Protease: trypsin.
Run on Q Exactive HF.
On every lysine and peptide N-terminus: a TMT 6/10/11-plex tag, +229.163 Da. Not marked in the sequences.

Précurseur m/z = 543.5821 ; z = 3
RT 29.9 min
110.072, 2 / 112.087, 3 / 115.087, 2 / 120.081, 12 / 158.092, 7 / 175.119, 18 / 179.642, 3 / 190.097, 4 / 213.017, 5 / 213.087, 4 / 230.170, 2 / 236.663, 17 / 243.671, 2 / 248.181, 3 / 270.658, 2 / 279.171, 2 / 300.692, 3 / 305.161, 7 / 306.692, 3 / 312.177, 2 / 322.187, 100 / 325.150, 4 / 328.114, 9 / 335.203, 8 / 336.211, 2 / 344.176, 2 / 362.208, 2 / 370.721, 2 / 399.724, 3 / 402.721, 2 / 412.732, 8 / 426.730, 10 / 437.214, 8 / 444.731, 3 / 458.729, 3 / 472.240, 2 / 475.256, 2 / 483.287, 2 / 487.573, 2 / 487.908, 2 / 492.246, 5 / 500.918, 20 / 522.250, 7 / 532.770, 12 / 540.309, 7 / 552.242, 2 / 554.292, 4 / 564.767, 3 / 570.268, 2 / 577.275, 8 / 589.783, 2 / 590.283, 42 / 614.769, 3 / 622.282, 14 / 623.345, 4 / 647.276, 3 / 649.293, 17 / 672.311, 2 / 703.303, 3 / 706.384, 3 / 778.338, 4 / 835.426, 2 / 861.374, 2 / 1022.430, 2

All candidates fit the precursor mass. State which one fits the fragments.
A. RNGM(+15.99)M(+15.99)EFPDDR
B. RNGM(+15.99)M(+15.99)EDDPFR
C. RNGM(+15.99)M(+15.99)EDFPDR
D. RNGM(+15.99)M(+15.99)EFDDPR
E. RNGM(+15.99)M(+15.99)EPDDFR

E

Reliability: 0.99
Peak labels: imm R-NH3 (112.087); imm F (120.081); y(1)-NH3 (158.092); y(1) (175.119); internal PD (213.087); intact tag (230.170); b(3)-NH3++ (270.658); b(3)++ (279.171); y(2)-NH3 (305.161); y(2) (322.187); y(5)++ (325.150); internal PDD (328.114); b(4)-NH3++ (344.176); y(3) (437.214); b(2)-NH3 (483.287); p-CH4SO+++ (522.250); b(3)-NH3 (540.309); y(4) (552.242); y(5) (649.293); y(6) (778.338); y(7)-CH4SO (861.374)